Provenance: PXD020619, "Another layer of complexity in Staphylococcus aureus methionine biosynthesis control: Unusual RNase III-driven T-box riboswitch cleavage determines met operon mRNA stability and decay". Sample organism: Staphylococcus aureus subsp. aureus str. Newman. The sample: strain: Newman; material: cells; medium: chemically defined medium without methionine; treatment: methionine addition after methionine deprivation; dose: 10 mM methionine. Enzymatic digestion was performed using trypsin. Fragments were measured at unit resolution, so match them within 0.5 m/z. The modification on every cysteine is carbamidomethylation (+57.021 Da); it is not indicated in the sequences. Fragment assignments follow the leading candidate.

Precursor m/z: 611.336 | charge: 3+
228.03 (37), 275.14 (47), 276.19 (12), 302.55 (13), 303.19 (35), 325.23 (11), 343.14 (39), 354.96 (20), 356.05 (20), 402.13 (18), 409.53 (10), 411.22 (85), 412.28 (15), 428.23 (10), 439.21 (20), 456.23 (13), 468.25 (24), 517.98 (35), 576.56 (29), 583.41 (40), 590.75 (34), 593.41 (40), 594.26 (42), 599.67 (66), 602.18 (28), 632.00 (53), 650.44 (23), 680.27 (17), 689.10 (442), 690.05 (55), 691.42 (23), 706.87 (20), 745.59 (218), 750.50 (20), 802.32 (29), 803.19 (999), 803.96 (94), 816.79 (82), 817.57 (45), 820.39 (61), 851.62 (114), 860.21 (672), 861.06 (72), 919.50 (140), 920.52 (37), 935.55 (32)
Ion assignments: 275.14 = y2 | 750.50 = y6 | 411.22 = y7 2+ | 935.55 = y8 | 468.25 = y8 2+ | 517.98 = y9 2+ | 632.00 = y11 2+ | 689.10 = y12 2+ | 745.59 = y13 2+ | 803.19 = y14 2+ | 860.21 = y15 2+ | 228.03 = b2 | 343.14 = b3 | 456.23 = b4 | 439.21 = b4-NH3
Likeliest peptide: INDINDLVNATFQVKK, 0.99
Mods: none
Chemical formula: C81H134N22O26
Matched intensity: 69%
Protein: HTH-type transcriptional regulator SarR (sarR, Q7A2M3)
Residues: 4-19
Species: Staphylococcus aureus
Order taken from the database: D6-L7, T11-V14